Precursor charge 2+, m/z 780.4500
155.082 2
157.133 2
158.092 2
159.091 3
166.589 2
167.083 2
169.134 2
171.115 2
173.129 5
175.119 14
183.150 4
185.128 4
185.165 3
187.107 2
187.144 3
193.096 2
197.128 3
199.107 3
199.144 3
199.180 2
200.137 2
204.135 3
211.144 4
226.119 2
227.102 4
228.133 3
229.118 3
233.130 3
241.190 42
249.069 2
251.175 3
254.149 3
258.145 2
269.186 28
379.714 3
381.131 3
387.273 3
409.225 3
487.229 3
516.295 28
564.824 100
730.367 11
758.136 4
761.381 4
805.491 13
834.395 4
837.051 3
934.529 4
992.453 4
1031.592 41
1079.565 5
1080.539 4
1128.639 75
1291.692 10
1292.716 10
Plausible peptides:
1) [Acetyl]-LLYPPETGLFLVR (prob. 0.90)
Modified residues: acetylation on the N-terminus
Chemical formula: C76H118N16O19
Error: +6.1 ppm
Intensity explained: 74%
Cleavages seen: 7 of 12
Residues the ladder does not order: L1-L2, T7-F10, L11-V12
Peaks accounted for: 158.092 [y(1)-NH3]; 175.119 [y(1)]; 199.107 [internal-PE-CO]; 227.102 [internal-PE]; 241.190 [a(2)]; 251.175 [b(2)-H2O]; 269.186 [b(2)]; 387.273 [y(3)]; 516.295 [y(9)²⁺]; 564.824 [y(10)²⁺]; 805.491 [y(7)]; 934.529 [y(8)]; 1031.592 [y(9)]; 1128.639 [y(10)]; 1291.692 [y(11)]

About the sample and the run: The sample analysed here came from Homo sapiens. Experimental condition: material: monocyte culture supernatant (secretome); method: SDS-PAGE in-gel digest, nanoLC-MS/MS Q Exactive HCD, label-free. The protease used was trypsin. Peptide fragmentation: HCD.